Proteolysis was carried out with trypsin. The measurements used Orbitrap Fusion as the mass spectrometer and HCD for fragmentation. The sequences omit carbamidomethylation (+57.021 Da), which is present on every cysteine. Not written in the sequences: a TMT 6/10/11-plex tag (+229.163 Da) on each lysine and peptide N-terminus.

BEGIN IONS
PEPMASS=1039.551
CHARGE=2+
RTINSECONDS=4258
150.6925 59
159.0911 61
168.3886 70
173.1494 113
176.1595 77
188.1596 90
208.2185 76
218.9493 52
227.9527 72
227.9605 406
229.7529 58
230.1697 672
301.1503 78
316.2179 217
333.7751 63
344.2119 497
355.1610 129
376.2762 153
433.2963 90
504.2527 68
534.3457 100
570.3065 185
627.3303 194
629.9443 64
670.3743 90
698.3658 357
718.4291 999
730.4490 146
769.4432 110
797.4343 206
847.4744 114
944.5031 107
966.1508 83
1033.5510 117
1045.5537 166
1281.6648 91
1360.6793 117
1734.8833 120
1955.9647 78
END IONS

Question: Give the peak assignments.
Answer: 376.2762 (y1 +K), 433.2963 (y2 +G), 534.3457 (y3 +T), 718.4291 (y5 +PS), 847.4744 (y6 +E), 1033.5510 (y7 +W), 1281.6648 (y9 +FT), 1734.8833 (y14), 344.2119 (b1 +N), 570.3065 (b3 +PE), 627.3303 (b4 +G), 698.3658 (b5 +A), 797.4343 (b6 +V), 944.5031 (b7 +F), 1045.5537 (b8 +T), 1360.6793 (b10 +WE), 316.2179 (a1), 670.3743 (a5), 769.4432 (a6), 355.1610 (PEGA internal), 159.0911 (W immonium), 230.1697 (tag ion)

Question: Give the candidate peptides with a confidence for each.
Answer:
#1 NPEGAVFTWEPSTGK - firm

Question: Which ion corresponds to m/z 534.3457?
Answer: For m/z 534.3457, the assignment is y3: the last 3 residues (TGK), charge 1+.

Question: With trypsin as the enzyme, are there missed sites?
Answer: Zero.

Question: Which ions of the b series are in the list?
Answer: b1, b3, b4, b5, b6, b7, b8 and b10.